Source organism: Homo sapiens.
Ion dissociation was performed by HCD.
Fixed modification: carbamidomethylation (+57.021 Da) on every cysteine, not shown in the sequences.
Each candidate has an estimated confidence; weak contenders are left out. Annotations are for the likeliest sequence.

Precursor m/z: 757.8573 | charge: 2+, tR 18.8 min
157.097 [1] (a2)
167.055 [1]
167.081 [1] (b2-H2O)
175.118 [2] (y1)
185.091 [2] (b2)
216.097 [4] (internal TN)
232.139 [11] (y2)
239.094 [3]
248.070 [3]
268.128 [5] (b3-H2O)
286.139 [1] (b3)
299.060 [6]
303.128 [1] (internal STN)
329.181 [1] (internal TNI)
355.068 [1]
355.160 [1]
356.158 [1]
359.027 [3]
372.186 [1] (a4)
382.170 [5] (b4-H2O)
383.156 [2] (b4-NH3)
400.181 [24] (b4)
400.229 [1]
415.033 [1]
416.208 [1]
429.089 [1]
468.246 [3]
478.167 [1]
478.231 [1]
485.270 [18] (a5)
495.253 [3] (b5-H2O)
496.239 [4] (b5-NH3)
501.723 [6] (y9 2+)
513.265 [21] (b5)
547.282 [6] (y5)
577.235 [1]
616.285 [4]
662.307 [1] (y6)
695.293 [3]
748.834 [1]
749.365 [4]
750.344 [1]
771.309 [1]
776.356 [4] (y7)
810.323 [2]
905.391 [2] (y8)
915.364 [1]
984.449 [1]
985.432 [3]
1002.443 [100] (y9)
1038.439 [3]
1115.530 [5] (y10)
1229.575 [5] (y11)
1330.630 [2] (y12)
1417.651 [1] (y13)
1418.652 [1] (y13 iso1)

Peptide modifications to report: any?
No modification to report.

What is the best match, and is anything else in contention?
PSTNIPENDTVDGR - 99%

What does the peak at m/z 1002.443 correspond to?
What appears at m/z 1002.443 is y9, namely the last 9 residues (PENDTVDGR), charge 1+.

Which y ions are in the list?
y1, y2, y5, y6, y7, y8, y9, y10, y11, y12 and y13.